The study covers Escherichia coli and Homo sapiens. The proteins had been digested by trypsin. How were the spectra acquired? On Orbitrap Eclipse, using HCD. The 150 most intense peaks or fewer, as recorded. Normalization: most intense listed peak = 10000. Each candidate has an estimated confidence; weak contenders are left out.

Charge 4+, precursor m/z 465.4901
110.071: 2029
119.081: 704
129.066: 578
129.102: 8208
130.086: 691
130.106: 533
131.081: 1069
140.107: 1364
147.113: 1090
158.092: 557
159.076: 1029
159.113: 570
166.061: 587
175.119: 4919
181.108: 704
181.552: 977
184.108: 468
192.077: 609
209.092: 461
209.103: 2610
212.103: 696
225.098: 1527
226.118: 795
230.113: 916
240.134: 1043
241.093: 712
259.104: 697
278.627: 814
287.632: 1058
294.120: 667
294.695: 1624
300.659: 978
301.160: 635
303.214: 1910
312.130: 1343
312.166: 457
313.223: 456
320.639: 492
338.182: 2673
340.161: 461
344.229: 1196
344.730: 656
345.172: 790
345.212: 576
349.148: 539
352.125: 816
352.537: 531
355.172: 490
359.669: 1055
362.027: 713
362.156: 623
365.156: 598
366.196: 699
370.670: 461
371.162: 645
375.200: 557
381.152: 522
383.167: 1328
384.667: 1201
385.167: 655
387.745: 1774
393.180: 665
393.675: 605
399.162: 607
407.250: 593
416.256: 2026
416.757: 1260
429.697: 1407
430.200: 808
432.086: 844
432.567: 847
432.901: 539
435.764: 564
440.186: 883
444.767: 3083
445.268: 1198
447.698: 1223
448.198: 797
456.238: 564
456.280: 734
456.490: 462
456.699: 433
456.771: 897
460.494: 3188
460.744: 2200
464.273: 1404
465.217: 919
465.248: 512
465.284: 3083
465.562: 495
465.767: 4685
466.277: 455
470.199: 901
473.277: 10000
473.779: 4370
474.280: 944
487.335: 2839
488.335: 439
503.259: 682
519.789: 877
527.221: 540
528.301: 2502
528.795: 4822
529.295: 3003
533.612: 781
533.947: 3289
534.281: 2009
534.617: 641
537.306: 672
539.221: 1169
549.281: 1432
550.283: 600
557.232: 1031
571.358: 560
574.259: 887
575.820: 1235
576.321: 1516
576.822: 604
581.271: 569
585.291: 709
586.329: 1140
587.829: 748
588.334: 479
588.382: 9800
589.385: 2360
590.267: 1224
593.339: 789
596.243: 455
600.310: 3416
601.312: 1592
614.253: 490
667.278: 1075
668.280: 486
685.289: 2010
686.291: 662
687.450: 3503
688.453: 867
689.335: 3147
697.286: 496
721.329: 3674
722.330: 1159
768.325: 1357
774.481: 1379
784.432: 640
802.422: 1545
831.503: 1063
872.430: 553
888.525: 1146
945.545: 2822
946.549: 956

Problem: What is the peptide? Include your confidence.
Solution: ASSHSSQTQGGGSVTK[Propionyl]KR (prob. 90%)

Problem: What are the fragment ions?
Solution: y1 = 175.119 | y2 = 303.214 | y3 = 487.335 | y4 = 588.382 | y4++ = 294.695 | y5 = 687.450 | y5++ = 344.229 | y6 = 774.481 | y6++ = 387.745 | y7 = 831.503 | y7++ = 416.256 | y8 = 888.525 | y8++ = 444.767 | y9 = 945.545 | y9++ = 473.277 | y10++ = 537.306 | y11++ = 587.829 | b2 = 159.076 | b4 = 383.167 | b5 = 470.199 | b6 = 557.232 | b7 = 685.289 | b8++ = 393.675 | y1-NH3 = 158.092 | y4-NH3 = 571.358 | y7-H2O++ = 407.250 | y8-H2O++ = 435.764 | y10-H2O++ = 528.301 | y10-NH3++ = 528.795 | b4-H2O = 365.156 | b6-H2O = 539.221 | b7-H2O = 667.278 | b8-H2O = 768.325 | b8-H2O++ = 384.667 | a2 = 131.081 | a4 = 355.172 | QT-H2O internal = 212.103 | SH internal = 225.098 | QT internal = 230.113 | GGGS internal = 259.104 | SSH-H2O internal = 294.120 | SSH internal = 312.130 | K[Propionyl]K internal = 313.223 | SSHS internal = 399.162 | HSSQ internal = 440.186 | H immonium = 110.071 | y5++ iso1 = 344.730 | b8-H2O++ iso1 = 385.167 | y7++ iso1 = 416.757 | y8++ iso1 = 445.268 | y9++ iso1 = 473.779 | y9++ iso2 = 474.280 | y3 iso1 = 488.335 | y10-NH3++ iso1 = 529.295 | y11++ iso1 = 588.334 | y4 iso1 = 589.385 | b7-H2O iso1 = 668.280 | b7 iso1 = 686.291 | y5 iso1 = 688.453 | y9 iso1 = 946.549

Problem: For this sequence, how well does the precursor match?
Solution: Against the calculated m/z of 465.4896, the error is +1.1 ppm.

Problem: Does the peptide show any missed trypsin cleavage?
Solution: It contains 1, located after K17.

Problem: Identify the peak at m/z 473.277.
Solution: The peak at m/z 473.277 comes from y9++, that is, the last 9 residues (GGGSVTKKR), charge 2+.

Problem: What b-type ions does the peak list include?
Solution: b2, b4, b5, b6, b7 and b8.